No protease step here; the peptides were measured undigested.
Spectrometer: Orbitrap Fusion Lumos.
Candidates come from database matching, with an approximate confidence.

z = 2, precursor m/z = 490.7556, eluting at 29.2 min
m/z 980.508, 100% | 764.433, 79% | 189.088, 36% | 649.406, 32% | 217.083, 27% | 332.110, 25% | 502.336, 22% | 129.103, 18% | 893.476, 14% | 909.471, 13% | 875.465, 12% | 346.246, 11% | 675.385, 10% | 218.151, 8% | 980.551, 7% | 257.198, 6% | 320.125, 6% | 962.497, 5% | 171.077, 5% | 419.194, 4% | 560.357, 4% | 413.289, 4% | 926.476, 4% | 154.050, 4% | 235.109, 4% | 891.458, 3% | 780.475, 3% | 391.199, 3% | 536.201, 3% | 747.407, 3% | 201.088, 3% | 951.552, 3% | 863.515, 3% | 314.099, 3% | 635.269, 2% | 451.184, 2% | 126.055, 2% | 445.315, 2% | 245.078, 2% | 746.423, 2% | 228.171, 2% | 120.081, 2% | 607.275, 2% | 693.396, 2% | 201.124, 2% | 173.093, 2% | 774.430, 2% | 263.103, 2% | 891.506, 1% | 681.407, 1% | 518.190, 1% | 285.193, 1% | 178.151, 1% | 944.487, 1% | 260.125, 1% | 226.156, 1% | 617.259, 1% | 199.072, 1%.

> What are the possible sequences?
1. SEDFGVKKA, secure, 99%

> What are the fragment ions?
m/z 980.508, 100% p | 764.433, 79% y7 | 189.088, 36% a2 | 649.406, 32% y6 | 217.083, 27% b2 | 332.110, 25% b3 | 502.336, 22% y5 | 129.103, 18% ? | 893.476, 14% y8 | 909.471, 13% ? | 875.465, 12% y8-H2O | 346.246, 11% y3 | 675.385, 10% ? | 218.151, 8% y2 | 980.551, 7% ? | 257.198, 6% int(KK) | 320.125, 6% int(DFG) | 962.497, 5% ? | 171.077, 5% ? | 419.194, 4% int(DFGV) | 560.357, 4% ? | 413.289, 4% int(GVKK) | 926.476, 4% ? | 154.050, 4% ? | 235.109, 4% int(DF-CO) | 891.458, 3% b8 | 780.475, 3% ? | 391.199, 3% ? | 536.201, 3% b5 | 747.407, 3% y7-NH3 | 201.088, 3% ? | 951.552, 3% ? | 863.515, 3% ? | 314.099, 3% b3-H2O | 635.269, 2% b6 | 451.184, 2% ? | 126.055, 2% ? | 445.315, 2% y4 | 245.078, 2% int(ED) | 746.423, 2% y7-H2O | 228.171, 2% int(VK) | 120.081, 2% imm F | 607.275, 2% a6 | 693.396, 2% ? | 201.124, 2% y2-NH3 | 173.093, 2% ? | 774.430, 2% ? | 263.103, 2% int(DF) | 891.506, 1% ? | 681.407, 1% ? | 518.190, 1% b5-H2O | 285.193, 1% int(GVK) | 178.151, 1% ? | 944.487, 1% ? | 260.125, 1% ? | 226.156, 1% ? | 617.259, 1% b6-H2O | 199.072, 1% b2-H2O.

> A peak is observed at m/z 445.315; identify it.
It is y4 at m/z 445.315: the last 4 residues (VKKA), charge 1+.

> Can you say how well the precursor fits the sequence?
A theoretical m/z of 490.7560 puts the error at -0.8 ppm.

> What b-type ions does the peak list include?
b2, b3, b5, b6 and b8.

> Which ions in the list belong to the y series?
y2, y3, y4, y5, y6, y7 and y8.